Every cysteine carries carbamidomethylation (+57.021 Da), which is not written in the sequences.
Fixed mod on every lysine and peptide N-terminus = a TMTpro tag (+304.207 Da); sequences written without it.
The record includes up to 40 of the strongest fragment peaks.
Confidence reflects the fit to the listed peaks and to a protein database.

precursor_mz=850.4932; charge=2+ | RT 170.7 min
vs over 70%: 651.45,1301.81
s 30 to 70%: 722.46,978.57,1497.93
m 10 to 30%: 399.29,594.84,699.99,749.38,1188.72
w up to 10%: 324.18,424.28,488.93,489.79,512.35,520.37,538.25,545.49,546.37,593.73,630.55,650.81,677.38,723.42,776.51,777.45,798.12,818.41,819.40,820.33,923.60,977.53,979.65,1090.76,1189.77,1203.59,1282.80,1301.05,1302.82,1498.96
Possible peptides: {"QLMVAMPLLPVPS": 0.99}
Calculated monoisotopic mass: 1698.9737 Da
Mass error: -1.1 ppm
Protein: PIH1 domain-containing protein 1 (PIH1D1, Q9NWS0)
Organism: Homo sapiens
Neutral mass: 1698.972 Da
Interpreted peaks: y4 at 399.29, y5 at 512.35, b3 at 677.38, y7 at 722.46, y7 isotope at 723.42, b4 at 776.51, b4 isotope at 777.45, b6 at 978.57, b6 isotope at 979.65, b8 at 1188.72, b8 isotope at 1189.77, b9 at 1301.81, b9 isotope at 1302.82, b11 at 1497.93, b11 isotope at 1498.96

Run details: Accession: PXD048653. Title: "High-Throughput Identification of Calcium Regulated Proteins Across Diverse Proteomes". Source organism: Homo sapiens. Sample details: strain: HEK293T; material: cell lysate, soluble fraction after heating; treatment: thermal gradient 42-62 °C (PISA); fraction: 3. The protein sample was treated with trypsin for digestion. Acquisition: CID on Orbitrap Eclipse. Fragment m/z values are accurate only to about 0.5.